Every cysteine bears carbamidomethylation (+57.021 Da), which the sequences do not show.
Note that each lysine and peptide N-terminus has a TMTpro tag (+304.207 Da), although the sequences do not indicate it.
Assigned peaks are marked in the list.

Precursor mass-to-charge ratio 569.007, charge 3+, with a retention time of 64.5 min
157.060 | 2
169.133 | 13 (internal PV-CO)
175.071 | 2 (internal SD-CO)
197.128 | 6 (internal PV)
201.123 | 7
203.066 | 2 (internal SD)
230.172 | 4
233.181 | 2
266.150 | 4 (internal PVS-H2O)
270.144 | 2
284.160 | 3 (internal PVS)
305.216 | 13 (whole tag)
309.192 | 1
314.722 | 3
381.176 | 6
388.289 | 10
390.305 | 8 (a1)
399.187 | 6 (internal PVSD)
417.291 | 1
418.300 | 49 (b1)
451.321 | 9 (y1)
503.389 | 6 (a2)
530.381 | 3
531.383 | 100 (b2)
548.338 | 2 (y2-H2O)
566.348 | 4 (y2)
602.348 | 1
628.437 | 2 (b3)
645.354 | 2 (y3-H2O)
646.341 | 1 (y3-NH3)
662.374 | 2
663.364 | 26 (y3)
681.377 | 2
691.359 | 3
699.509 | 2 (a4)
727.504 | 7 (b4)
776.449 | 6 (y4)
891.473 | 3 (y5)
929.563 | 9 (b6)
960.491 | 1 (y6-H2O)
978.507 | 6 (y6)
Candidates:
1. LIPVSDIN[Ammonia-loss]DK [0.75]
2. something else [0.25]

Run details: The sample is from Homo sapiens. Sample details: material: cells. The protease here was trypsin. The spectra were recorded with HCD fragmentation.